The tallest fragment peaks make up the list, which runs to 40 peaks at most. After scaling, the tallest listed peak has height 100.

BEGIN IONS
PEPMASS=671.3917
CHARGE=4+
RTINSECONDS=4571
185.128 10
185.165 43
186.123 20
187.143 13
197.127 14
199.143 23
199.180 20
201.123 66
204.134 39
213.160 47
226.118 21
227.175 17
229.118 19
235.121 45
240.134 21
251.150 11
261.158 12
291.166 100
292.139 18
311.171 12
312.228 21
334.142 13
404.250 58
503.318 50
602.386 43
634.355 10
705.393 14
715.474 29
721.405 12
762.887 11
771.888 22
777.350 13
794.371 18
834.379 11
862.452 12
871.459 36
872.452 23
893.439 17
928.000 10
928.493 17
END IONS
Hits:
  AK(cam)PHTIFLPQHIDADLILVVLSGK, probability 20%
  AKPH(cam)TIFLPQHIDADLILVVLSGK, probability 10%
  something unlisted, probability 70%
Peak labels (best match): 291.166 -> y3 | 201.123 -> internal-LS | 404.250 -> y4 | 503.318 -> y5 | 213.160 -> internal-LV | 235.121 -> internal-PH | 185.165 -> internal-LV-28 | 602.386 -> y6 | 204.134 -> y2 | 871.459 -> b15^2 | 715.474 -> y7 | 199.143 -> internal-VV | 240.134 -> b2-17 | 226.118 -> internal-PQ | 312.228 -> internal-LVV | 199.180 -> internal-LI-28 | 186.123 -> y2-18 | 229.118 -> internal-ID | 227.175 -> internal-LI | 862.452 -> b15-18^2 | 261.158 -> internal-IF | 251.150 -> internal-HI | 928.000 -> b16^2

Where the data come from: Proteins were cut into peptides with trypsin. Acquired with HCD fragmentation.